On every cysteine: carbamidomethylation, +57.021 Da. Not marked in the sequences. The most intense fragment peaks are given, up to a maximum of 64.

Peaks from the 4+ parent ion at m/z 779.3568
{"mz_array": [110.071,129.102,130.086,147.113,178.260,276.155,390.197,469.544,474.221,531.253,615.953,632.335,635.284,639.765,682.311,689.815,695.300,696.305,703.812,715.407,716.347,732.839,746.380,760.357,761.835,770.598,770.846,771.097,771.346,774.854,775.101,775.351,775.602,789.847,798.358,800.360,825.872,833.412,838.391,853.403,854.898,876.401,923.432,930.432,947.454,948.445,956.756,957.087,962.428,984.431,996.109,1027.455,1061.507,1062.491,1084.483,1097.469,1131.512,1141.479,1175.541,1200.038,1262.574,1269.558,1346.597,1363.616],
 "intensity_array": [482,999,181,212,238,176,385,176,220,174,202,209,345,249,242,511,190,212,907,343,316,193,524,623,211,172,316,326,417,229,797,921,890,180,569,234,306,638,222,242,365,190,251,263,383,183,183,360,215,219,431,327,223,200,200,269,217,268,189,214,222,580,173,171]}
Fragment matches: [(147.113, "y1 +K"), (276.155, "y2 +E"), (390.197, "y3 +N"), (632.335, "y5 +NK"), (746.380, "y6 +N"), (833.412, "y7 +S"), (947.454, "y8 +N"), (1061.507, "y9 +N"), (531.253, "y9²⁺"), (1175.541, "y10 +N"), (1262.574, "y11 +S"), (1363.616, "y12 +T"), (682.311, "y12²⁺"), (732.839, "y13²⁺ +T"), (798.358, "y14²⁺ +M"), (854.898, "y15²⁺ +L"), (923.432, "y16²⁺ +H"), (615.953, "y16³⁺"), (1131.512, "y20²⁺"), (1200.038, "y21²⁺ +H"), (800.360, "y21³⁺"), (962.428, "y25³⁺"), (996.109, "y26³⁺ +T"), (474.221, "b4"), (716.347, "b6 +EI"), (853.403, "b7 +H"), (1097.469, "b9 +ED"), (1269.558, "b11 +TA"), (635.284, "b11²⁺"), (703.812, "b12²⁺ +H"), (469.544, "b12³⁺"), (760.357, "b13²⁺ +L"), (825.872, "b14²⁺ +M"), (876.401, "b15²⁺ +T"), (1027.455, "b18²⁺ +TSN"), (1084.483, "b19²⁺ +N"), (129.102, "y1-H2O"), (130.086, "y1-NH3"), (930.432, "y8-NH3"), (1346.597, "y12-NH3"), (789.847, "y14-NH3²⁺"), (695.300, "b12-NH3²⁺"), (774.854, "precursor-H2O⁴⁺"), (775.101, "precursor-NH3⁴⁺"), (110.071, "immonium H"), (775.351, "precursor-NH3⁴⁺+i"), (775.602, "precursor-NH3⁴⁺+2i")]
Best match: KTEDEIHEDTAHLMTTSNNNSNNKNEK
Posterior probability: 0.99
Modified residues: none; Elemental formula: C124H200N40O52S; Theoretical neutral mass: 3113.3956 Da; Matched intensity: 78%; Bonds covered: 21 of 26; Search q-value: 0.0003; Protein match: Shugoshin (SGO1, Q08490); Measured neutral mass: 3113.398 Da; Residues the ladder does not order: E3-D4, E5-I6, E8-D9, T10-A11, N23-K24

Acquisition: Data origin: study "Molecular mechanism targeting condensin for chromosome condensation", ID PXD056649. Sample source (organism): Saccharomyces cerevisiae. Sample details: material: recombinant full-length Sgo1 with condensin holo-complex; treatment: BS3 crosslinking; extract: gel band, GluC then trypsin digest. For digestion, trypsin was used. The mass spectrometer used for acquisition was Orbitrap Fusion Lumos.